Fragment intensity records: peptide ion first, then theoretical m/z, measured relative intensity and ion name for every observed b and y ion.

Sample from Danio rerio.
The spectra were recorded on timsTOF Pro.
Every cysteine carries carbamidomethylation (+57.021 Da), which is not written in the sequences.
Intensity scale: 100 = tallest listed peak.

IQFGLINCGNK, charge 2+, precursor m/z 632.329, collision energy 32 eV
446.240 / 52 = b4+
559.324 / 27 = b5+
592.251 / 14 = y5+
705.335 / 100 = y6+
818.419 / 44 = y7+
875.440 / 54 = y8+
1022.509 / 48 = y9+

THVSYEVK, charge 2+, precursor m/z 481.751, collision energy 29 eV
239.114 / 68 = b2+
246.181 / 32 = y2+
338.182 / 84 = b3+
375.224 / 28 = y3+
425.214 / 84 = b4+
538.287 / 19 = y4+
588.278 / 38 = b5+
625.319 / 100 = y5+
717.320 / 37 = b6+
724.388 / 88 = y6+
816.389 / 31 = b7+
861.446 / 34 = y7+

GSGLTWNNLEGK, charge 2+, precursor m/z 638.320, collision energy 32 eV
202.082 / 45 = b3+
315.166 / 74 = b4+
333.177 / 45 = y3+
416.214 / 22 = b5+
446.261 / 52 = y4+
560.304 / 13 = y5+
674.347 / 100 = y6+
860.426 / 27 = y7+
943.463 / 11 = b9+
961.474 / 66 = y8+
1072.506 / 11 = b10+
1131.579 / 15 = y10+

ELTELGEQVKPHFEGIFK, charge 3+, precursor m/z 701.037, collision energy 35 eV
243.134 / 12 = b2+
344.182 / 61 = b3+
439.232 / 53 = y7++
464.287 / 12 = y4+
473.224 / 10 = b4+
551.806 / 92 = y9++
586.308 / 52 = b5+
601.340 / 55 = y10++
643.330 / 39 = b6+
665.369 / 85 = y11++
681.357 / 21 = b12++
740.398 / 28 = y6+
758.401 / 44 = y13++
814.943 / 24 = y14++
877.457 / 10 = y7+
879.465 / 65 = y15++
904.465 / 29 = b16++
929.989 / 100 = y16++
974.509 / 10 = y8+
977.999 / 47 = b17++
986.531 / 43 = y17++
1102.604 / 24 = y9+
1201.673 / 43 = y10+

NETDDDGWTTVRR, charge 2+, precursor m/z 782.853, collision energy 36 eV
244.093 / 63 = b2+
345.140 / 30 = b3+
531.336 / 34 = y4+
575.194 / 12 = b5+
632.384 / 44 = y5+
690.221 / 100 = b6+
875.485 / 27 = y7+

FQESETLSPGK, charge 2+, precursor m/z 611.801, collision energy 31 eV
276.134 / 33 = b2+
301.187 / 28 = y3+
388.219 / 43 = y4+
405.177 / 40 = b3+
492.209 / 100 = b4+
621.251 / 60 = b5+
722.299 / 53 = b6+
731.393 / 47 = y7+
818.425 / 12 = y8+
947.468 / 51 = y9+

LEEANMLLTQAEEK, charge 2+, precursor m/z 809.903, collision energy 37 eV
243.134 / 100 = b2+
372.177 / 36 = b3+
405.198 / 29 = y3+
443.214 / 15 = b4+
476.235 / 14 = y4+
557.257 / 15 = b5+
604.294 / 28 = y5+
688.297 / 39 = b6+
705.341 / 67 = y6+
801.381 / 42 = b7+
818.425 / 82 = y7+
931.509 / 32 = y8+
1062.550 / 14 = y9+
1176.593 / 35 = y10+
1247.630 / 14 = y11+

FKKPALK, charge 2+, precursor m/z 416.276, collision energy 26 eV
260.197 / 57 = y2+
276.171 / 30 = b2+
331.234 / 51 = y3+
404.266 / 64 = b3+
428.287 / 95 = y4+
556.382 / 100 = y5+
572.355 / 59 = b5+
684.477 / 87 = y6+
685.440 / 59 = b6+

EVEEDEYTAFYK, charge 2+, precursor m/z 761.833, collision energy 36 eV
229.118 / 58 = b2+
310.176 / 100 = y2+
358.161 / 40 = b3+
457.245 / 38 = y3+
487.203 / 35 = b4+
528.282 / 31 = y4+
602.230 / 31 = b5+
629.329 / 50 = y5+
731.273 / 35 = b6+
792.393 / 34 = y6+
921.435 / 34 = y7+
1036.462 / 75 = y8+
1165.505 / 28 = y9+
1294.547 / 84 = y10+

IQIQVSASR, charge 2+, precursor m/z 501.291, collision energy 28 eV
242.150 / 20 = b2+
262.151 / 5 = y2+
333.188 / 6 = y3+
355.234 / 8 = b3+
420.220 / 10 = y4+
483.293 / 3 = b4+
519.289 / 4 = y5+
582.361 / 2 = b5+
647.347 / 12 = y6+
760.431 / 100 = y7+
888.490 / 4 = y8+

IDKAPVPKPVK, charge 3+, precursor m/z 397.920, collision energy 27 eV
229.118 / 13 = b2+
246.181 / 15 = y2+
263.155 / 11 = b5++
284.694 / 13 = y5++
343.234 / 100 = y3+
357.213 / 14 = b3+
382.755 / 12 = y7++
425.263 / 10 = b8++
428.250 / 30 = b4+
471.329 / 26 = y4+
482.321 / 12 = y9++
525.303 / 12 = b5+
539.835 / 6 = y10++
568.382 / 46 = y5+
624.372 / 8 = b6+
667.450 / 8 = y6+
764.503 / 31 = y7+
835.540 / 9 = y8+
849.519 / 9 = b8+

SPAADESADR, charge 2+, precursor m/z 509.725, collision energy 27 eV
185.092 / 14 = b2+
256.129 / 18 = b3+
290.146 / 19 = y2+
327.166 / 10 = b4+
361.183 / 8 = y3+
442.193 / 53 = b5+
448.215 / 47 = y4+
571.236 / 25 = b6+
577.258 / 83 = y5+
692.285 / 100 = y6+
729.305 / 4 = b8+
763.322 / 94 = y7+
834.359 / 100 = y8+
844.332 / 8 = b9+
931.412 / 11 = y9+

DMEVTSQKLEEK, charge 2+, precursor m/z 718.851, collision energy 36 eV
247.075 / 19 = b2+
276.155 / 15 = y2+
376.117 / 100 = b3+
405.198 / 22 = y3+
475.186 / 26 = b4+
518.282 / 35 = y4+
576.233 / 18 = b5+
646.377 / 30 = y5+
663.265 / 22 = b6+
774.436 / 25 = y6+
861.468 / 24 = y7+
919.419 / 34 = b8+
962.515 / 100 = y8+
1032.503 / 10 = b9+
1061.584 / 31 = y9+
1161.546 / 5 = b10+
1190.626 / 18 = y10+

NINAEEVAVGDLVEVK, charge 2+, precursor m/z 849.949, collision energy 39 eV
228.134 / 99 = b2+
246.181 / 82 = y2+
342.177 / 71 = b3+
413.214 / 100 = b4+
474.292 / 14 = y4+
542.257 / 58 = b5+
587.376 / 64 = y5+
671.299 / 54 = b6+
702.403 / 69 = y6+
759.425 / 67 = y7+
770.368 / 47 = b7+
841.405 / 64 = b8+
858.493 / 35 = y8+
929.530 / 100 = y9+
940.473 / 31 = b9+
1028.599 / 12 = y10+
1286.684 / 17 = y12+
1357.721 / 67 = y13+
1471.764 / 12 = y14+